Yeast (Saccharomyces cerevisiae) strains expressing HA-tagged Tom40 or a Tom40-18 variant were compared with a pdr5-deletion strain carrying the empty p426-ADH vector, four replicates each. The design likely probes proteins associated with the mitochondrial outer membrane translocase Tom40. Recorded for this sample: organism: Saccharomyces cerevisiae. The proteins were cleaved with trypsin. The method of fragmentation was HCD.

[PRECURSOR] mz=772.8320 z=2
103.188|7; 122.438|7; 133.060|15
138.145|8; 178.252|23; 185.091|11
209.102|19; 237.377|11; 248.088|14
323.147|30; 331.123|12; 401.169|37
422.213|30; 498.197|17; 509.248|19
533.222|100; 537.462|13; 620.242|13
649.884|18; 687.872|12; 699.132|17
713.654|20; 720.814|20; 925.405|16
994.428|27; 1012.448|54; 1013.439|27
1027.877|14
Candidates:
#1 AHNVSTSNNSPSTDN - 0.99
Elemental formula: C59H93N21O28
Mass error: -0.3 ppm
Bonds covered: 8 of 14
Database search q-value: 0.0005
Measured neutral mass: 1543.649 Da
Cleavage: one end was not made by the enzyme
Residues the ladder does not order: A1-H2, T6-N9, P11-T13
Ion assignments:
y1 133.06
int SP 185.09
b2 209.10
y2 248.09
b3 323.15
y3-H2O 331.12
int PSTD 401.17
b4 422.21
b5 509.25
y5 533.22
y6 620.24
b9 925.41
b10-H2O 994.43
b10 1012.45